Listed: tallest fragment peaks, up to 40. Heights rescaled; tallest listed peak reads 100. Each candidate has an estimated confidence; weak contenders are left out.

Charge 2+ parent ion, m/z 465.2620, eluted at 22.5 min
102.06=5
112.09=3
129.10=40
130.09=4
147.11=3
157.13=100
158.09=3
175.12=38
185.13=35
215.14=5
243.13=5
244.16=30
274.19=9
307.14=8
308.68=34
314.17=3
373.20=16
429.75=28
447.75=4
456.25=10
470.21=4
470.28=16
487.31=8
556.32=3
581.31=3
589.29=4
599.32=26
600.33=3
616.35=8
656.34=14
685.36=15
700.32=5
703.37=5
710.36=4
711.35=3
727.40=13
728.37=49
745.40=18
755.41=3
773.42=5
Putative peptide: ALEEGRVR
Conf.: 95%
Modified residues: none; Formula: C38H68N14O13; Explained intensity: 79%; Cleavages seen: 6 of 7; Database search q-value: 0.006; Source protein: Branched-chain-amino-acid aminotransferase, mitochondrial (BCAT2, O15382); Residues: 326-333; Taxon: Homo sapiens; Neutral mass: 928.509 Da; Residues the ladder does not order: G5-R6
Labelled peaks:
175.12  y1
274.19  y2
487.31  y4
244.16  y4^2
616.35  y5
308.68  y5^2
745.40  y6
373.20  y6^2
429.75  y7^2
185.13  b2
314.17  b3
656.34  b6
755.41  b7
158.09  y1-17
470.28  y4-17
599.32  y5-17
728.37  y6-17
157.13  a2
456.25  prec-18^2
215.14  int(LE-28)
243.13  int(LE)
102.06  E immonium
112.09  R-17 immonium

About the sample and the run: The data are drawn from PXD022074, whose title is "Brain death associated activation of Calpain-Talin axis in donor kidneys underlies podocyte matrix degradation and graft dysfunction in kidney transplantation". Source organism: Homo sapiens. The enzyme used for digestion was trypsin. Tandem mass spectra were obtained on Q Exactive HF.